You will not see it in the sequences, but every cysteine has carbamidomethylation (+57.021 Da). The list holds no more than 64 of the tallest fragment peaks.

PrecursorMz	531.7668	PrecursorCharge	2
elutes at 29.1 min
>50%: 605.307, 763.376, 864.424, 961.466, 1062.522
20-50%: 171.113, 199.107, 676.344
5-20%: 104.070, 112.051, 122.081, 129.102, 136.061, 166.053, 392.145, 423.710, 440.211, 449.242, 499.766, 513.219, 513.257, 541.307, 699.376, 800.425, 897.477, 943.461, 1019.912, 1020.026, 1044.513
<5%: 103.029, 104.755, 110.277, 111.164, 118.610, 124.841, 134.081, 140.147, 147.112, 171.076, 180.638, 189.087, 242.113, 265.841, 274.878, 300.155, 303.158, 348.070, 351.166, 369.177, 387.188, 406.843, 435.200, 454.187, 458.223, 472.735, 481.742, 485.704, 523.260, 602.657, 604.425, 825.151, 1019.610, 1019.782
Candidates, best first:
* TPTSAPRSVM[+15.9949] | high
Chemical formula: C43H75N13O16S | Theoretical neutral mass: 1061.5175 Da | Explained intensity: 64% | Backbone bonds with an ion: 5 of 9 | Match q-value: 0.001 | Protein match: Inner centromere protein (INCENP, Q9NQS7) | Taxon: Homo sapiens | Order not shown by the fragments: T1-P2, P6-V9
Matched peaks:
y1+ 166.053
internal TS-H2O 171.076
a2+ 171.113
internal TS 189.087
b2+ 199.107
b3+ 300.155
y5++ 303.158
b4-H2O+ 369.177
b4+ 387.188
y8-H2O++ 423.710
b5-H2O+ 440.211
b9++ 449.242
b5+ 458.223
precursor-CH4SO++ 499.766
y5-CH4SO+ 541.307
y5+ 605.307
y6+ 676.344
y7-CH4SO+ 699.376
y7+ 763.376
y8-CH4SO+ 800.425
y8+ 864.424
b9+ 897.477
y9-H2O+ 943.461
precursor+ 1062.522

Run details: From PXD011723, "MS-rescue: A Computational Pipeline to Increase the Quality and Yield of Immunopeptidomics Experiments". Derived from Homo sapiens. Immunopeptidomics of the Jurkat T-cell leukemia line, in which HLA class I peptides were isolated after cell lysis with different detergents at concentrations above or below their critical micelle concentration. The data serve to test a computational pipeline that refines peptide-spectrum assignment using the HLA allele binding specificities of the cell line. Sample conditions: strain: Jurkat; material: cells; health: T-cell acute lymphoblastic leukemia; treatment: lysis with Triton X-100; dose: 0.113% (w/v); detergent concentration: high relative to critical micelle concentration; extract: HLA class I immunoprecipitation (W6/32); fraction: pooled even fractions. There was no protease digestion in this experiment. Instrument | Orbitrap Fusion Lumos.